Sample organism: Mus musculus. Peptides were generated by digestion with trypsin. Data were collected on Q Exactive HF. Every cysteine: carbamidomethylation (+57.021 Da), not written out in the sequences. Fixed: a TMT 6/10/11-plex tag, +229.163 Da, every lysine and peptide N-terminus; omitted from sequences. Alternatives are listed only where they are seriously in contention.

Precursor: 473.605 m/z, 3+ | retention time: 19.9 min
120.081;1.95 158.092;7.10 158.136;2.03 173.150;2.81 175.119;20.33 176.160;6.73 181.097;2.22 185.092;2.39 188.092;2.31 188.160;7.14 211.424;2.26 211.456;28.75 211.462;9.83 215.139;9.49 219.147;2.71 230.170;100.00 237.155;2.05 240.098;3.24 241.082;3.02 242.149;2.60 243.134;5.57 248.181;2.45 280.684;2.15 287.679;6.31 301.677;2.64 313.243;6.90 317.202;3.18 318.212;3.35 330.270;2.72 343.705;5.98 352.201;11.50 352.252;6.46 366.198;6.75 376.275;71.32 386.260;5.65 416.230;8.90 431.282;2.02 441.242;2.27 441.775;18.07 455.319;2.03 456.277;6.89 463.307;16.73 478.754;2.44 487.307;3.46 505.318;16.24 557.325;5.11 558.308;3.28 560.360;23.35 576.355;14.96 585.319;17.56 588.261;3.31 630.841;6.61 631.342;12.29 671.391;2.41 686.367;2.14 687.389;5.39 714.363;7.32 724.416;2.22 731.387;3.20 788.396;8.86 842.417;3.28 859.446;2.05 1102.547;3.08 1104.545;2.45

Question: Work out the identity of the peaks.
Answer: 376.28 [y1 +K], 463.31 [y2 +S], 560.36 [y3 +P], 280.68 [y3++], 317.20 [b1 +S], 237.16 [b2++ +R], 301.68 [b3++ +E], 731.39 [b4 +E], 366.20 [b4++], 859.45 [b5 +Q], 478.75 [b6++ +P], 671.39 [y4-NH3], 456.28 [b2-NH3], 585.32 [b3-NH3], 714.36 [b4-NH3], 842.42 [b5-NH3], 230.17 [cleaved tag]

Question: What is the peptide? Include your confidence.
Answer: SREEQPSK, 0.99